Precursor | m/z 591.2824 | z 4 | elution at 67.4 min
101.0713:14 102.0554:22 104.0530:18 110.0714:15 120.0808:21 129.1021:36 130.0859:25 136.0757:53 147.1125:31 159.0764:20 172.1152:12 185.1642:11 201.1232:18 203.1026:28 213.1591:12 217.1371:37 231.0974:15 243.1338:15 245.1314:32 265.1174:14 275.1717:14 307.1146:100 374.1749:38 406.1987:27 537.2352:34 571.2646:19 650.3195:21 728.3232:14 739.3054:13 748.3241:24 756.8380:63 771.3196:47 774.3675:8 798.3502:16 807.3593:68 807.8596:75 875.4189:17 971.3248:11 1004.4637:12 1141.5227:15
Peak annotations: y1 +K at 147.11, y2 +Q at 275.17, y6 at 774.37, y7 +T at 875.42, y8 +E at 1004.46, y9 +H at 1141.52, y9^2 at 571.26, y12^2 +GQE at 728.32, y13^2 +G at 756.84, y14^2 +T at 807.36, b2 +ML at 245.13, b3 +E at 374.17, b4 +Y at 537.24, b5 +L at 650.32, y1-18 at 129.10, y1-17 at 130.09, y13-17^2 at 748.32, y14-18^2 at 798.35, a2 at 217.14, internal-TG at 159.08, internal-LV-28 at 185.16, internal-VT at 201.12, internal-ET-28 at 203.10, internal-LV at 213.16, internal-ET at 231.10, internal-LE at 243.13, internal-LEY at 406.20, imm. Q at 101.07, imm. E at 102.06, imm. M at 104.05, imm. H at 110.07, imm. Y at 136.08, y14^2 13C at 807.86
Putative peptide: MLEYLVTGGQEHETNEQQQK, high, 99%
Modifications: none | Precursor mass error: +4.1 ppm | Explained intensity: 80% | Bonds covered: 13 of 19 | Residues whose order the peaks leave open: M1-L2, G9-E11, N15-Q18

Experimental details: Material from Homo sapiens was analysed. Recorded for this sample: method: Q Exactive, LC-MS/MS. The protease here was trypsin. Dissociation method: HCD.